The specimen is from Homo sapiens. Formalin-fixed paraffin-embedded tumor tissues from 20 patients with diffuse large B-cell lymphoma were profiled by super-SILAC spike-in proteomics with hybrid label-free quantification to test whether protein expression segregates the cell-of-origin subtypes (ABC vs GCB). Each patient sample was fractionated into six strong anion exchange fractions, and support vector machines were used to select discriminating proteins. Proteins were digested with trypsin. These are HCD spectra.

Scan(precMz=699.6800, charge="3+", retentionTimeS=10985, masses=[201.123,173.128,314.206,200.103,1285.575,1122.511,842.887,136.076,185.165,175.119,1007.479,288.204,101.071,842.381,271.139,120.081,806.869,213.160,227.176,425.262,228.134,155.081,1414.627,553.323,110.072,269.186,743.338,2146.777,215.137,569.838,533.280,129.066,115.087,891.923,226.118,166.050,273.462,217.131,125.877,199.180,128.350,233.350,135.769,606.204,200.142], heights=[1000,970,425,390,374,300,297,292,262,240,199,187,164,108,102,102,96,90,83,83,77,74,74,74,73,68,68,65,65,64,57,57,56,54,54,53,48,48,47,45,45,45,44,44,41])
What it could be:
  SLLVAGAAQ[Deamidated]YDC[Carbamidomethyl]FFQHLR (confidence 55%)
  SLLVAGAAQYDC[Carbamidomethyl]FFQHLR at M+1 (confidence 45%)
Measured neutral mass: 2096.018 Da
Peak labels (best match): 101.071 -> immonium Q, 110.072 -> immonium H, 120.081 -> immonium F, 129.066 -> int AG, 136.076 -> immonium Y, 173.128 -> a2, 175.119 -> y1, 185.165 -> int LV-CO, 199.180 -> int LL-CO, 200.103 -> int AGA, 201.123 -> b2, 213.160 -> int LV, 227.176 -> int LL, 228.134 -> int VAG, 271.139 -> int AGAA, 288.204 -> y2, 314.206 -> b3, 425.262 -> y3, 553.323 -> y4, 743.338 -> y11^2, 842.887 -> y14^2, 1007.479 -> y7, 1122.511 -> y8, 1285.575 -> y9, 1414.627 -> y10